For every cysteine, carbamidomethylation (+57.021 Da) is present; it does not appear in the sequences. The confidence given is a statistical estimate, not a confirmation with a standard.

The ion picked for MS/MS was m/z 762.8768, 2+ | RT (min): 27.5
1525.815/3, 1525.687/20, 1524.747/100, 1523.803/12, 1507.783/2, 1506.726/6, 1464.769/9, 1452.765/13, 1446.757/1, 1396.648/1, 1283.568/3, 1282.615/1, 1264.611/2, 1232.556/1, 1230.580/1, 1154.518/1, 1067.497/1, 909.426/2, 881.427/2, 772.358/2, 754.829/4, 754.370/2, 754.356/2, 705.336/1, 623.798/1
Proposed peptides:
- KIQ[+0.9840]SGEISEEEFK, probability 85%
PTMs: deamidation on Q3 | Mass error: +2.3 ppm | Backbone bonds with an ion: 5 of 12 | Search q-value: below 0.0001 | Precursor neutral mass: 1523.739 Da
Peaks accounted for:
881.427 → y(7)
1067.497 → y(9)
1154.518 → y(10)
1283.568 → y(11)
1396.648 → y(12)
754.356 → p-NH3++
1524.747 → p

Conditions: Taxon: Chryseobacterium nematophagum. Sample conditions: material: culture supernatant (secreted proteins); genotype: wild type; time: overnight culture; extract: TCA precipitation. Enzymatic digestion was performed using trypsin. Data were collected on timsTOF HT.